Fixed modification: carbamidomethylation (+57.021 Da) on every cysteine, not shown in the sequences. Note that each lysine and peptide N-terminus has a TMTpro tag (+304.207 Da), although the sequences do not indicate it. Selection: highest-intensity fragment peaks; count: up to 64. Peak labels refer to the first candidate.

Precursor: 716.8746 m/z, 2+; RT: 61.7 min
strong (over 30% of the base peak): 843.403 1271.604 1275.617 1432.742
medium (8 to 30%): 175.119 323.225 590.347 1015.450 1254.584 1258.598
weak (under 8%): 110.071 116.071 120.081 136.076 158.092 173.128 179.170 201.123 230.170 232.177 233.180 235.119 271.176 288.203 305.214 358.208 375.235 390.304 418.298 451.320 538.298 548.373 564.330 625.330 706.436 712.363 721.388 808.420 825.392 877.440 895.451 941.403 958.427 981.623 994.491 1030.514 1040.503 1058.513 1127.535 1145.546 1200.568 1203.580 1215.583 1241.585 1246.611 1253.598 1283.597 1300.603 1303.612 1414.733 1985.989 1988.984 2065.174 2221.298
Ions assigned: y1 +R at 175.12 | y2 +I at 288.20 | y3 +S at 375.24 | y4 +Y at 538.30 | y5 +S at 625.33 | y6 +S at 712.36 | y7 +M at 843.40 | y8 +D at 958.43 | y9 +G at 1015.45 | b1 +L at 418.30 | b3 +GD at 590.35 | b4 +M at 721.39 | b5 +S at 808.42 | b6 +S at 895.45 | b7 +Y at 1058.51 | b8 +S at 1145.55 | y1-NH3 at 158.09 | y2-NH3 at 271.18 | y3-NH3 at 358.21 | y7-H2O at 825.39 | y8-NH3 at 941.40 | b6-H2O at 877.44 | b7-H2O at 1040.50 | b8-H2O at 1127.54 | a1 at 390.30 | a7 at 1030.51 | parent at 1432.74 | immonium Y at 136.08 | whole tag at 305.21
Ranking:
  LGDMSSYSIR, probability 99%
Mods: only the fixed ones
Formula: C55[13C]7H102N14[15N]2O20S
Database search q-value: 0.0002
Source protein: Tumor protein D54 (Tpd52l2, Q6PCT3)
Position in protein: 155-164
Organism: Rattus norvegicus

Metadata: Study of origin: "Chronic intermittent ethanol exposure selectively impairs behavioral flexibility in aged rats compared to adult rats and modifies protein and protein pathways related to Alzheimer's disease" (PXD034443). Sample source (organism): Rattus norvegicus. Sample details: material: hippocampus; time: aged (70 weeks old at start); tmt mix: ethanol gavage and water gavage rats; fraction: 6. Protease for the digest: trypsin. Spectra from Q Exactive HF.